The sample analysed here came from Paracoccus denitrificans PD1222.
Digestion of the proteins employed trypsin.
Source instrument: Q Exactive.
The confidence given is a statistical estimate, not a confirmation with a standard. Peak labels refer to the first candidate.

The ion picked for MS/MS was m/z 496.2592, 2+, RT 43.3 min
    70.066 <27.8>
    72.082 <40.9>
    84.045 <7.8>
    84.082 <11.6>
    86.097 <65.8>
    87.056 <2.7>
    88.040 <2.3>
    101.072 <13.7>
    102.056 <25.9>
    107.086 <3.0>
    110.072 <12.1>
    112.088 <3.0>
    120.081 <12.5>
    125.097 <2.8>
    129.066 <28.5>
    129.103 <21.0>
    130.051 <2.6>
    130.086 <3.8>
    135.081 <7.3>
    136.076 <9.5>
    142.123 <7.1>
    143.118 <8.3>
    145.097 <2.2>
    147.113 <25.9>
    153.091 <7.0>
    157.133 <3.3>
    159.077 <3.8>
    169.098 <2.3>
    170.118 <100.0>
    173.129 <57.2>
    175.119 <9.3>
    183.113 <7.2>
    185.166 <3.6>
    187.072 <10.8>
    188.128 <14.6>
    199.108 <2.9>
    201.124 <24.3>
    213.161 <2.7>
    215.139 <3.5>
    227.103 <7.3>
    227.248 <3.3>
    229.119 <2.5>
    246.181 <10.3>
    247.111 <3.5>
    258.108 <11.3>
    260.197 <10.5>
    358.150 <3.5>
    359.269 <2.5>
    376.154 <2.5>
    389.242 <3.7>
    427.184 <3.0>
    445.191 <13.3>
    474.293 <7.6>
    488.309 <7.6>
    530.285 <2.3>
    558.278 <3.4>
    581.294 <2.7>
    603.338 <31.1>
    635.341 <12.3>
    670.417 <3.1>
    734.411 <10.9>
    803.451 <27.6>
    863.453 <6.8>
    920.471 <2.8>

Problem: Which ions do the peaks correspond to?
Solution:
- 86.097: imm(L/I)
- 72.082: imm(V)
- 129.066: b2
- 147.113: y1
- 102.056: imm(E)
- 129.103: y1-H2O
- 101.072: a2
- 635.341: y5
- 84.082: imm(K-NH3)
- 258.108: b3
- 734.411: y6
- 260.197: y2
- 84.045: imm(E-H2O)
- 488.309: y4
- 863.453: y7
- 130.086: y1-NH3
- 389.242: y3
- 670.417: y6-CH4SO
- 920.471: y8
- 376.154: int. EVM[+15.9949]

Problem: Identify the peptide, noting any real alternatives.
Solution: AGEVM[+15.9949]VEIK
Conf.: firm

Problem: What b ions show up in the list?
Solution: b2 and b3.

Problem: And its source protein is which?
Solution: S-(hydroxymethyl)glutathione dehydrogenase (flhA, P45382), residues 27 to 35.

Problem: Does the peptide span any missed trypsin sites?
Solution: No.